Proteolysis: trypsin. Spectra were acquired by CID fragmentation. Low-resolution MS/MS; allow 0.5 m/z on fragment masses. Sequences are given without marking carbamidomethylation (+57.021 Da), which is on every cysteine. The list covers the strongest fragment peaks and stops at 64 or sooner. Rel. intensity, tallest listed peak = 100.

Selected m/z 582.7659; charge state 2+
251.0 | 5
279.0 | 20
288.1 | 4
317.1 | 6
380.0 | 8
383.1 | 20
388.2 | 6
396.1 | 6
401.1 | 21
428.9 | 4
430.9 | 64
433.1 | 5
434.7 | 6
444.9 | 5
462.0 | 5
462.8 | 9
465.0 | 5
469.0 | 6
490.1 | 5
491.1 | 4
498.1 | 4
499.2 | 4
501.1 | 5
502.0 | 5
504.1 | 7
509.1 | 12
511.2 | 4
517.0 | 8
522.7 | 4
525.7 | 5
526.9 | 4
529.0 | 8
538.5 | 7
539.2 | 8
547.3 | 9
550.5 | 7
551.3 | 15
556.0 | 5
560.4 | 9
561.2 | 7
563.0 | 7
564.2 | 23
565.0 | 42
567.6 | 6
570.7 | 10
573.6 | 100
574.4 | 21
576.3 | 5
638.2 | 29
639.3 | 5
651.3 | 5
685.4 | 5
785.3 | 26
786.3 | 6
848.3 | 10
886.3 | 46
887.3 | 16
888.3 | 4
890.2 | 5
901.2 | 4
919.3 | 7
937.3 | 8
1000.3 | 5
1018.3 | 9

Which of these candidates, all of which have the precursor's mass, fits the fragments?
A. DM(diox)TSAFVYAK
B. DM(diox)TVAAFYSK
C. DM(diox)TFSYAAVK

Choice C (DM(diox)TFSYAAVK). Count the b and y ions that match: 8 for A, 7 for B and 13 for C.

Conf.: 90%
Peak assignments: 317.1: y_3, 388.2: y_4, 551.3: y_5, 638.2: y_6, 785.3: y_7, 886.3: y_8, 279.0: b_2, 380.0: b_3, 848.3: b_7, 919.3: b_8, 1018.3: b_9, 509.1: b_4-H2O, 901.2: b_8-H2O, 1000.3: b_9-H2O, 251.0: a_2, 573.6: precursor-H2O²⁺, 639.3: y_6+i, 786.3: y_7+i, 887.3: y_8+i